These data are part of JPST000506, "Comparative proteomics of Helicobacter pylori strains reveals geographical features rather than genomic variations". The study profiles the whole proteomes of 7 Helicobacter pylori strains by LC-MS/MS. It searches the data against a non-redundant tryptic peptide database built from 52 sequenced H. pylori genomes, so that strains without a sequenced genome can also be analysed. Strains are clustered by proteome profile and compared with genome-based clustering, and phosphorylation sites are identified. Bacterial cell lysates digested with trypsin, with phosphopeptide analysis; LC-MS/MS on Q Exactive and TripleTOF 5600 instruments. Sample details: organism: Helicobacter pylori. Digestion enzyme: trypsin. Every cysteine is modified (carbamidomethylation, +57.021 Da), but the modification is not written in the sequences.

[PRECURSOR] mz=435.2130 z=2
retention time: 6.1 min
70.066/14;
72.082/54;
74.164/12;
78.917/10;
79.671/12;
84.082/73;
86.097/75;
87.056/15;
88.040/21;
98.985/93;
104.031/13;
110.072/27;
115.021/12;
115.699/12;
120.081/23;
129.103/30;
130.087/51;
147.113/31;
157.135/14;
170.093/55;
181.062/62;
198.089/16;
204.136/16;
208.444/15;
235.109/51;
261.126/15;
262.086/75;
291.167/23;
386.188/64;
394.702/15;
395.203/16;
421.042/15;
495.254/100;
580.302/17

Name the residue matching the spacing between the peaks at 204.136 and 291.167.
Difference 87.031, in line with serine (S) (residue mass 87.032).

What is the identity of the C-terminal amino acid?
Lysine, i.e. K.

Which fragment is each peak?
ion	m/z
y1	147.113
y2	204.136
y3	291.167
y5	495.254
b2	262.086
y1-H2O	129.103
y1-NH3	130.087
b2-CH4SO	198.089
a1	87.056
K-NH3 immonium	84.082
L/I immonium	86.097
F immonium	120.081

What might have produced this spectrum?
- NM[+15.9949]LGFSGK | confident

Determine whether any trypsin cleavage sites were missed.
Missed cleavages: none.

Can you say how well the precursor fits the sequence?
Computed m/z 435.2129, giving +0.2 ppm error.

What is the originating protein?
Purine nucleoside phosphorylase DeoD-type (deoD, P56463, Helicobacter pylori), residues 44 to 51.